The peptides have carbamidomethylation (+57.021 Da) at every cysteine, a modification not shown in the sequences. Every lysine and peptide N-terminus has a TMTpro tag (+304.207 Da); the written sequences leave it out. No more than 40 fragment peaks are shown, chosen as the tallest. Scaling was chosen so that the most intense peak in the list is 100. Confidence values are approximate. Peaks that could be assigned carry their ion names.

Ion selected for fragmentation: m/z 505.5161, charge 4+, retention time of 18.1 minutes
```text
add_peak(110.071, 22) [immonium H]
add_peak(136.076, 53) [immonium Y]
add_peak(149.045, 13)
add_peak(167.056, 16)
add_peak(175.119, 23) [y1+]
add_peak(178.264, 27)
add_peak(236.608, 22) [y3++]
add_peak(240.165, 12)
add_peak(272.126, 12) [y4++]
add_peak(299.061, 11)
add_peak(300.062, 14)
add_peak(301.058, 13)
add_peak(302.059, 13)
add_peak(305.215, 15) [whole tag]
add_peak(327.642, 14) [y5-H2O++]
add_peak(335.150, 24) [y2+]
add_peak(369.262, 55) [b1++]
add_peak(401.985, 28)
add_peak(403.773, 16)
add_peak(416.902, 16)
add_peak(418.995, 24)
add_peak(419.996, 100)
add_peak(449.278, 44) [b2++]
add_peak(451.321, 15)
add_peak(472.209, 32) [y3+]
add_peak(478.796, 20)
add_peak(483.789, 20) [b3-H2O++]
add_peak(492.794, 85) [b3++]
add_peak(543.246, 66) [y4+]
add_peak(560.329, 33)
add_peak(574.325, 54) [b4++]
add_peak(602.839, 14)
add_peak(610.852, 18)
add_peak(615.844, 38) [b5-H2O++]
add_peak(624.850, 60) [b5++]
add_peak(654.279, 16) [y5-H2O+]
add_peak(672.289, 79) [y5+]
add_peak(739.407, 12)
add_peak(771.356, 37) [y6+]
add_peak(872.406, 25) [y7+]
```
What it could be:
* KCSYTVEAHCR [confident]
Mods: only the fixed ones
Matched intensity: 66%
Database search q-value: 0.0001
Measured neutral mass: 2018.035 Da

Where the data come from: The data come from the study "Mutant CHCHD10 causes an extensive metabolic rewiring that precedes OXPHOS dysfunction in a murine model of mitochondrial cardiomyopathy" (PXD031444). Sample: Mus musculus. The sample: material: heart. The sample was digested using trypsin. The instrument in this experiment was Orbitrap Fusion Lumos; ions were fragmented by HCD.